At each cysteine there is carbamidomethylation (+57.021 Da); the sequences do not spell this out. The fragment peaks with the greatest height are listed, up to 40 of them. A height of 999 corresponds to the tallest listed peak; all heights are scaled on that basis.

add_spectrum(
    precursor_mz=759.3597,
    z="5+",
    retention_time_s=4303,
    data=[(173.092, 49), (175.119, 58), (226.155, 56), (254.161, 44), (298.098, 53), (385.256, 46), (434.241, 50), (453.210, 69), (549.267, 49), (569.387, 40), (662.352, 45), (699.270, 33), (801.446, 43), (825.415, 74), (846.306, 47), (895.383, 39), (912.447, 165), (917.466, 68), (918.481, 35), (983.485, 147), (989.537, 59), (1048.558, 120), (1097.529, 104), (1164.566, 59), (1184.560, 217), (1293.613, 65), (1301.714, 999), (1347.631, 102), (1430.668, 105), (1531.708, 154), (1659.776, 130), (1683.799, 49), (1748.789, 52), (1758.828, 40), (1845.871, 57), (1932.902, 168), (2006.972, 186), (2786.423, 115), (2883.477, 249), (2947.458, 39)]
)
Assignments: y1 175.12, y3 453.21, y7 895.38, y9 1164.57, y10 1293.61, y11 1430.67, y12 1531.71, y13 1659.78, y14 1758.83, y15 1845.87, y16 1932.90, y25 2947.46, b2 298.10, b5 699.27, b6 846.31, y24-CH4SO 2786.42, y25-CH4SO 2883.48, b14-CH4SO 1683.80
Matches:
- HCQSWM(+15.99)PPM(+15.99)PRPPLISSVQTHELRPTEDYDR (very likely)
Precursor error: +0.4 ppm
Intensity explained: 36%
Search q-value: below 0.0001
Another precursor seems to contribute: TAYSNASYLDTWK (2+), giving b2 173.09, y3 434.24, y4 549.27, y5 662.35, y6 825.42, y7 912.45, y8 983.49, y9 1097.53, y10 1184.56, y11 1347.63

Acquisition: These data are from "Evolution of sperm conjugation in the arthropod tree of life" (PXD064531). Experimental condition: organism: Cuerna striata; material: spermatostyles (pooled from several males); extract: SDS-PAGE gel slice, in-gel tryptic digest; fraction: gel slice 3. The digest was prepared with trypsin. Recorded on Orbitrap Fusion Lumos.